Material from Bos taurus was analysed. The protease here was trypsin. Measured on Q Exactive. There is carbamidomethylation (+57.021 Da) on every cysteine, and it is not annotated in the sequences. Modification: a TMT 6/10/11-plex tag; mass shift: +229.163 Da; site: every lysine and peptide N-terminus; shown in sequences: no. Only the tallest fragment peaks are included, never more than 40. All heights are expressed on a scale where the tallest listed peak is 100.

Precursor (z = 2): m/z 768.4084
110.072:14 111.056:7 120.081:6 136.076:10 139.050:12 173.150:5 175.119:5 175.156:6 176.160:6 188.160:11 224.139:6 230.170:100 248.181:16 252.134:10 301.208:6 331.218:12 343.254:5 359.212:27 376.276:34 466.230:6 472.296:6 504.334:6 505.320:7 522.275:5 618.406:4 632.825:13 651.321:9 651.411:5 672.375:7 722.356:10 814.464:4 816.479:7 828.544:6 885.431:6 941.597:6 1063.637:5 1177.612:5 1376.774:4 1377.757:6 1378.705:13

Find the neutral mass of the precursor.
Computed: 1534.802 Da. Method: (m/z − 1.00728) × 2.

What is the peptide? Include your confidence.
{"EYEAYFQK": 0.99}

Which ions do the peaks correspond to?
F immonium at 120.081, Y immonium at 136.076, cleaved tag at 230.170, a1 at 331.218, b1 at 359.212, y1 at 376.276, y2 at 504.334, b2 at 522.275, b3 at 651.321, y3 at 651.411, b4 at 722.356, y4 at 814.464, y7 at 1177.612

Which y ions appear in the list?
y1, y2, y3, y4 and y7.

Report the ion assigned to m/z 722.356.
That peak, m/z 722.356, is b4: the first 4 residues (EYEA), charge 1+.